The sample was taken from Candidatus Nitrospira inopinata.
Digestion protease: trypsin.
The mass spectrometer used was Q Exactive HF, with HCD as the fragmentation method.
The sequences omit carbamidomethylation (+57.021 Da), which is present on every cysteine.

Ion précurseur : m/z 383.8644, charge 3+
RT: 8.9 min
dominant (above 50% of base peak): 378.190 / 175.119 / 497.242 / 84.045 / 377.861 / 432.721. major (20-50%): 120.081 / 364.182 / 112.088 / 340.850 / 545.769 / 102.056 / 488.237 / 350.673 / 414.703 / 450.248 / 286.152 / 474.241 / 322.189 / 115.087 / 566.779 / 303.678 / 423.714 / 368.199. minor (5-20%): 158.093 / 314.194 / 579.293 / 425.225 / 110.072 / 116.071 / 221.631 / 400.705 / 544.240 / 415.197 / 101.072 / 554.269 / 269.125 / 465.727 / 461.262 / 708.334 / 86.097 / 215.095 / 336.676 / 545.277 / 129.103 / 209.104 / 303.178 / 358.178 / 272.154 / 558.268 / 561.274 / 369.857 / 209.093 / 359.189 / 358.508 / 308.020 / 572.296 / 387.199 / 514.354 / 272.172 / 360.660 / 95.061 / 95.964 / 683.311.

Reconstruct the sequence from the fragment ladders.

Precursor: m/z 383.8644; charge: 3+; neutral mass: 1148.571 Da.

y series (read from the C-terminus; start 19.018, water plus a proton):
y1 175.119: +156.101 = R
y2 322.189: +147.070 = F
y3 450.248: +128.059 = Q
y4 579.293: +129.045 = E
y5 708.334: +129.041 = E
What remains between the final y ion and the whole peptide (MH+)? 441.24 = an unread stretch

These singly charged ions give only part of the sequence: <441.24>EEQFR.

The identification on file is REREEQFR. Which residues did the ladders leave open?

RER weighs 441.245, for the gap of 441.24.
The peptide's calculated mass is 1148.569 Da.

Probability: 0.99
Annotated peaks:
m/z 84.045: immonium E-18
m/z 101.072: immonium Q
m/z 102.056: immonium E
m/z 112.088: immonium R-17
m/z 120.081: immonium F
m/z 158.093: y1-17
m/z 175.119: y1
m/z 221.631: b3(2+)
m/z 269.125: b2-17
m/z 286.152: b2
m/z 322.189: y2
m/z 350.673: b5(2+)
m/z 377.861: prec-18(3+)
m/z 378.190: prec-17(3+)
m/z 414.703: b6(2+)
m/z 415.197: internal-ERE
m/z 423.714: y6-18(2+)
m/z 425.225: b3-17
m/z 432.721: y6(2+)
m/z 450.248: y3
m/z 488.237: b7(2+)
m/z 497.242: y7(2+)
m/z 544.240: internal-EREE
m/z 554.269: b4-17
m/z 579.293: y4
m/z 683.311: b5-17
m/z 708.334: y5